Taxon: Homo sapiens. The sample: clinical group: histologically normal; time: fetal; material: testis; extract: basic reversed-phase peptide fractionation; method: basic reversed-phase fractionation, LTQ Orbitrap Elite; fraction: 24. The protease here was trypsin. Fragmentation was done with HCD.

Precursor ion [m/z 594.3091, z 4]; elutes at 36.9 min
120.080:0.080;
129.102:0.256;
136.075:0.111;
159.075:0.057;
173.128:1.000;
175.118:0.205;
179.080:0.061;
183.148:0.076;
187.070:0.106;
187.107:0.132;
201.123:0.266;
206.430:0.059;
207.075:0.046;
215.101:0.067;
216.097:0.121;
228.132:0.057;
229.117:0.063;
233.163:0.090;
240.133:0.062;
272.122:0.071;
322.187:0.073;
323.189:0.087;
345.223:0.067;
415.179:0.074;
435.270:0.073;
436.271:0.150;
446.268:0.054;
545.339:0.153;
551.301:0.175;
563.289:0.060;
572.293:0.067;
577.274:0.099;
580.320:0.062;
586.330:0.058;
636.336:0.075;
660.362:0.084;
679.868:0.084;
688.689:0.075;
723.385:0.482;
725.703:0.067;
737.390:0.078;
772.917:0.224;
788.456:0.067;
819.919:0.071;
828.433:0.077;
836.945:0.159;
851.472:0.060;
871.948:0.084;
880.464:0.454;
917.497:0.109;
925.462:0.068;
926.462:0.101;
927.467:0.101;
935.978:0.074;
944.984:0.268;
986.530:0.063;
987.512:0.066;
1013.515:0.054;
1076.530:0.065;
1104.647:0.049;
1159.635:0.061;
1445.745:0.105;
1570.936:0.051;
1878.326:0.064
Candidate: SLADVESQVSAQNKEKDTVLGR [very high, 99%]
Modifications: none; Error: -2.6 ppm; Intensity explained: 62%; Measured neutral mass: 2373.207 Da
Fragment ions:
120.080:0.080 <n/a>;
129.102:0.256 <n/a>;
136.075:0.111 <n/a>;
159.075:0.057 <int(SA)>;
173.128:1.000 <a2>;
175.118:0.205 <y1>;
179.080:0.061 <n/a>;
183.148:0.076 <n/a>;
187.070:0.106 <int(AD)>;
187.107:0.132 <int(VS)>;
201.123:0.266 <b2>;
206.430:0.059 <n/a>;
207.075:0.046 <n/a>;
215.101:0.067 <int(DV)>;
216.097:0.121 <int(SQ)>;
228.132:0.057 <int(QV)>;
229.117:0.063 <int(VE)>;
233.163:0.090 <n/a>;
240.133:0.062 <n/a>;
272.122:0.071 <n/a>;
322.187:0.073 <n/a>;
323.189:0.087 <n/a>;
345.223:0.067 <y3>;
415.179:0.074 <int(ADVE)>;
435.270:0.073 <n/a>;
436.271:0.150 <n/a>;
446.268:0.054 <n/a>;
545.339:0.153 <y5>;
551.301:0.175 <n/a>;
563.289:0.060 <n/a>;
572.293:0.067 <b16^3>;
577.274:0.099 <n/a>;
580.320:0.062 <y10^2>;
586.330:0.058 <n/a>;
636.336:0.075 <n/a>;
660.362:0.084 <y6>;
679.868:0.084 <y12^2>;
688.689:0.075 <n/a>;
723.385:0.482 <y13^2>;
725.703:0.067 <n/a>;
737.390:0.078 <n/a>;
772.917:0.224 <y14^2>;
788.456:0.067 <y7>;
819.919:0.071 <n/a>;
828.433:0.077 <y15-NH3^2>;
836.945:0.159 <y15^2>;
851.472:0.060 <n/a>;
871.948:0.084 <y16-NH3^2>;
880.464:0.454 <y16^2>;
917.497:0.109 <y8>;
925.462:0.068 <n/a>;
926.462:0.101 <n/a>;
927.467:0.101 <n/a>;
935.978:0.074 <y17-H2O^2>;
944.984:0.268 <y17^2>;
986.530:0.063 <n/a>;
987.512:0.066 <n/a>;
1013.515:0.054 <n/a>;
1076.530:0.065 <n/a>;
1104.647:0.049 <n/a>;
1159.635:0.061 <y10>;
1445.745:0.105 <n/a>;
1570.936:0.051 <n/a>;
1878.326:0.064 <n/a>